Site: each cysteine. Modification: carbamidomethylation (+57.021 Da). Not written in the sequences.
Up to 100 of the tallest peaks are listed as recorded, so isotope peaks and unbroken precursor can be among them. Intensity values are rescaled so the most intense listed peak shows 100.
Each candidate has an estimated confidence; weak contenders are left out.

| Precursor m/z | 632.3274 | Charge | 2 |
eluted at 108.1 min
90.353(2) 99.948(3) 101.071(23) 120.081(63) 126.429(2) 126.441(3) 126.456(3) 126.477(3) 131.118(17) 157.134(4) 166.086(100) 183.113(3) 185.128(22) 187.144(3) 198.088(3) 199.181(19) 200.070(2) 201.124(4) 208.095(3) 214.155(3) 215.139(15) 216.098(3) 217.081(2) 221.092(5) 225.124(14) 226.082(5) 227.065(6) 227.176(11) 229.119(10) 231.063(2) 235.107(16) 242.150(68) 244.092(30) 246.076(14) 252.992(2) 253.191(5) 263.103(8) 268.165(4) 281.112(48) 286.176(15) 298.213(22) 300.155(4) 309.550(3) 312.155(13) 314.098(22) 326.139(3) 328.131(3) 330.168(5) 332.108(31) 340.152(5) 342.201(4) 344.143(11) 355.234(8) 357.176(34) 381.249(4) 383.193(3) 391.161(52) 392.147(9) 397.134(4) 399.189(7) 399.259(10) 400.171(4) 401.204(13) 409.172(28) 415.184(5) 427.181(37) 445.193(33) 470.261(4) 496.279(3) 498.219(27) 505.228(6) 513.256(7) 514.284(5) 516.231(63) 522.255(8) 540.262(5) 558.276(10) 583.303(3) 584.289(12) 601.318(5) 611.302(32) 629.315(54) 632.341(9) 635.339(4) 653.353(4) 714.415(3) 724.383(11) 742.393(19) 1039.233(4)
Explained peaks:
y1	166.086
internal-LQ	242.150
imm F	120.081
b6	629.315
y3-18	391.161
y2	281.112
b4-18	427.181
internal-LQD	357.176
b4	445.193
b6-18	611.302
internal-DDT	332.108
internal-QD	244.092
y3	409.172
imm Q	101.071
internal-LA	185.128
internal-DDT-18	314.098
internal-LAL	298.213
b7	742.393
internal-LL-28	199.181
internal-TL	215.139
internal-TLA	286.176
internal-DTL-18	312.155
internal-DTLA	401.204
b7-18	724.383
internal-LL	227.176
b3	344.143
b5	558.276
b2	229.119
internal-TLAL	399.259
y3-17	392.147
y2-18	263.103
y4	522.255
internal-LLQ	355.234
y4-17	505.228
a6	601.318
b5-18	540.262
internal-DTL	330.168
a2	201.124
internal-TLA-18	268.165
y5	635.339
internal-LLQD	470.261
internal-LA-28	157.134
internal-TL-28	187.144
internal-QD-28	216.098
b3-18	326.139
internal-LQ-28	214.155
internal-DT	217.081
Assignment: IDDTLALLQDF (0.99)
Mods: none
Molecular formula: C57H90N12O20
Calculated monoisotopic mass: 1262.6394 Da
Matched intensity: 76%
Bonds covered: 9 of 10
Species: Sordaria macrospora
Observed mass: 1262.640 Da
Residues whose order the peaks leave open: I1-D2

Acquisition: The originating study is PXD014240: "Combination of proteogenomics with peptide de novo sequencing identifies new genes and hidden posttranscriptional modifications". The material is from Sordaria macrospora. Sample conditions: strain: R19027 (wild type); genotype: wild type; genome: PRJNA391581; material: mycelium; time: 7 days; medium: BMM liquid medium; method: trypsin digestion, pH 8. Protein cleavage by trypsin.